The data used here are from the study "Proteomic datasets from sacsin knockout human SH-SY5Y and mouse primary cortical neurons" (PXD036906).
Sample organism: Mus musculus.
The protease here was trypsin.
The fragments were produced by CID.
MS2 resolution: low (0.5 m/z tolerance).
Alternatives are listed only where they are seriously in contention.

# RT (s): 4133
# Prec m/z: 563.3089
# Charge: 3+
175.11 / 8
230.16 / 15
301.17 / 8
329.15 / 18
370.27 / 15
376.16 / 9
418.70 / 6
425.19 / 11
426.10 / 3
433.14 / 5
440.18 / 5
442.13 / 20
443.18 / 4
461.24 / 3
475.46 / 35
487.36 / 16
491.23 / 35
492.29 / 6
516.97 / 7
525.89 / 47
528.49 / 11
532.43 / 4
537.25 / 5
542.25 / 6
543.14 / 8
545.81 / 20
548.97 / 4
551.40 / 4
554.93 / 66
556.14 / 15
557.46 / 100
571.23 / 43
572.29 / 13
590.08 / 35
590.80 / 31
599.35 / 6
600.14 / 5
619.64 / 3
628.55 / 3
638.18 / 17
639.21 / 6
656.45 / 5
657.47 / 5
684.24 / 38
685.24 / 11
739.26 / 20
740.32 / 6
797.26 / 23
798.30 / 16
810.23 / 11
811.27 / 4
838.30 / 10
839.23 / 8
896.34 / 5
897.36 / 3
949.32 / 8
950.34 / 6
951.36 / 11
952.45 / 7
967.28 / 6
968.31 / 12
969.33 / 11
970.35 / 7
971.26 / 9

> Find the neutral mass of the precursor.
1686.905 Da, i.e. (m/z − 1.00728) × 3.

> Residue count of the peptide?
The peptide is 10 residues long.

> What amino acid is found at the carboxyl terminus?
Lysine (K)

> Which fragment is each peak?
376.16 y1+; 491.23 y2+; 638.18 y3+; 525.89 b7++; 599.35 b8++; 590.08 b8-H2O++; 370.27 y4++ or b4++; 475.46 y6++ or b6++; 739.26 y4+ or b4+; 557.46 p-H2O+++; 492.29 y2+ iso1; 639.21 y3+ iso1

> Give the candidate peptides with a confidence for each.
(+229.16)-C(+57.02)SVYPLTFDK(+229.16)
Match confidence: 99%

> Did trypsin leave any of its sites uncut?
No missed sites.

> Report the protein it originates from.
Guanine nucleotide-binding protein subunit beta-5 (Gnb5, P62881), residues 171 to 180.

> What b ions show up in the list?
b7 and b8.

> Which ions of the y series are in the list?
y1, y2 and y3.